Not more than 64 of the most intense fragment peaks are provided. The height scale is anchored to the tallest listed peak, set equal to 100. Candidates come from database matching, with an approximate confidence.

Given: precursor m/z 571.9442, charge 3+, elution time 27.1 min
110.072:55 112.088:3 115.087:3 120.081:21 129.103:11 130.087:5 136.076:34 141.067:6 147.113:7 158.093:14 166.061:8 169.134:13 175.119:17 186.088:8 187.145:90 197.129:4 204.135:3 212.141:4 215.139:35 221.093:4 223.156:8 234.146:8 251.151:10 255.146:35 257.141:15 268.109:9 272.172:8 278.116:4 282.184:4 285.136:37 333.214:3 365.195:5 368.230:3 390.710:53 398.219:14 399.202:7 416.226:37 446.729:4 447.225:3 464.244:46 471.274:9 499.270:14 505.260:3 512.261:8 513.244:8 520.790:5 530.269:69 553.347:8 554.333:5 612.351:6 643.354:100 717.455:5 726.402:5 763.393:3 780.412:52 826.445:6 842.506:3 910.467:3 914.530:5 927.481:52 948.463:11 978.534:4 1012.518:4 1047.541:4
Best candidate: NAGGAIAM[+15.9949]DADATAALHK
Estimated probability: 60%
Precursor neutral mass: 1712.811 Da
Assignments: 147.113 y1, 826.445 y8, 1012.518 y10, 186.088 b2, 129.103 y1-H2O, 130.087 y1-NH3, 158.093 a2, 110.072 imm H

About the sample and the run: Protease used: trypsin. MS2 fragmentation method: HCD.